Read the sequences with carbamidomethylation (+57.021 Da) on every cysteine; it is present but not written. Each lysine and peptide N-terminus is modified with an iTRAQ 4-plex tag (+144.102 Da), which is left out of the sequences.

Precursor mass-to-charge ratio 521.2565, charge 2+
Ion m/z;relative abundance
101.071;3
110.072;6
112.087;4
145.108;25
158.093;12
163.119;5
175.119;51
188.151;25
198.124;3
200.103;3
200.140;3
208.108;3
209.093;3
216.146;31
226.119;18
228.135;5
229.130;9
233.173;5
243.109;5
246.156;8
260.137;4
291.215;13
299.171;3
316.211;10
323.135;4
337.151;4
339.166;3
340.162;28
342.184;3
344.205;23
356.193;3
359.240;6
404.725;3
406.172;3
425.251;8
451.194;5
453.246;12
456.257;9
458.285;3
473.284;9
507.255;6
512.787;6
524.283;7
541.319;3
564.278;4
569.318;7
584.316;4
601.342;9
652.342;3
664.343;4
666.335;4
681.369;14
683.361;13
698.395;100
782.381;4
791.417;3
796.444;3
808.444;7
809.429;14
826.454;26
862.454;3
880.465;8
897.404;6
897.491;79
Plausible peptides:
* DQFSSSAR, probability 90%
Elemental formula: C40[13C]3H68N13[15N]O16
Calculated monoisotopic mass: 1040.5009 Da
Precursor error: -2.3 ppm
Explained intensity: 17%
Backbone bonds with an ion: 4 of 7
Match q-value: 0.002
Source protein: Kinesin-like protein KIF9 (Kif9, Q9WV04)
Precursor neutral mass: 1040.498 Da
Residues the ladder does not order: Q2-F3
Fragment matches:
- immonium Q, 101.071
- immonium R-NH3, 112.087
- tag ion, 145.108
- y1-NH3+, 158.093
- y1+, 175.119
- y2-NH3+, 229.130
- y2+, 246.156
- b1+, 260.137
- y5+, 507.255
- y7+, 782.381

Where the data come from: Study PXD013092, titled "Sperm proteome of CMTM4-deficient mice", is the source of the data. Organism of origin: Mus musculus. Proteins were cut into peptides with trypsin. The experiment used Q Exactive as its mass spectrometer.